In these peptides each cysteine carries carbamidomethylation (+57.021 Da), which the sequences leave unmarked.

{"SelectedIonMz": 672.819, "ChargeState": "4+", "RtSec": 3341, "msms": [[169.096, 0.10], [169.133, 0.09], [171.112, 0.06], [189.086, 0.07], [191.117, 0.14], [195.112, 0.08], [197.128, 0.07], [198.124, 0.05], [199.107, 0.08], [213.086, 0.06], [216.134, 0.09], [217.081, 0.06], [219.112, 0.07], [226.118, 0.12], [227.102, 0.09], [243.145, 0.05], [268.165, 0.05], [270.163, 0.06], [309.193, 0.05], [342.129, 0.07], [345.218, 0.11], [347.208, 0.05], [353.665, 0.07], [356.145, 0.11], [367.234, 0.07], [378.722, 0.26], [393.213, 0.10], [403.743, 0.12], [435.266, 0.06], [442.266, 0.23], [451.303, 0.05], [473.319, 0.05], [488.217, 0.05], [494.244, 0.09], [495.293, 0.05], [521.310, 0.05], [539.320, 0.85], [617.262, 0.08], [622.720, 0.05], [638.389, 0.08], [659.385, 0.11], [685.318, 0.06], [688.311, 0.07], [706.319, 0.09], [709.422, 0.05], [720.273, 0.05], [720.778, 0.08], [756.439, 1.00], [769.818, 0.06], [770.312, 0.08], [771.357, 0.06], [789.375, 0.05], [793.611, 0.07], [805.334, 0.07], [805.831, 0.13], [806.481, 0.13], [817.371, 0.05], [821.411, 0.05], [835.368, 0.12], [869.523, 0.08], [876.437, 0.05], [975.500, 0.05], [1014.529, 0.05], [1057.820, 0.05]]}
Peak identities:
y3 +PTK: 345.218
y4 +P: 442.266
y5 +P: 539.320
y5++: 270.163
y6 +V: 638.389
y7 +A: 709.422
y8 +P: 806.481
y8++: 403.743
b2 +FA: 219.112
b3 +K: 347.208
b4 +M[+15.9949]: 494.244
b6 +PD: 706.319
b6++: 353.665
b7 +E: 835.368
b12++: 720.273
b14++ +VA: 805.334
y5-H2O: 521.310
b6-H2O: 688.311
a2: 191.117
internal PAV: 268.165
internal PDE: 342.129
internal EPE: 356.145
internal PVVA: 367.234
internal PPPT: 393.213
internal KM[+15.9949]PD: 488.217
b12++ isotope: 720.778
b14++ isotope: 805.831
Peptide call: FAKM[+15.9949]PDEPEEPVVAVSSPAVPPPTK, carrying an iron(III) ion in place of three protons (+52.911 Da) at an undetermined site
Match probability: 90%
Not ruled out: nothing close
Observed mass: 2687.247 Da

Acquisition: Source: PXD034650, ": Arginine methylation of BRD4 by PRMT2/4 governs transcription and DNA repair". This sample is of Homo sapiens origin. The study asks how PRMT2/4-mediated arginine methylation regulates BRD4 in transcription and DNA repair. Myc-BRD4 expressed in HEK293T cells was immunoprecipitated, gel-separated and digested to map arginine methylation sites by LC-MS/MS. Recorded for this sample: strain: HEK293T; material: Myc-BRD4 immunoprecipitate gel band; genotype: overexpression of Myc-BRD4. Cleavage enzyme: trypsin. Fragmentation: HCD; instrument: Orbitrap Fusion Lumos.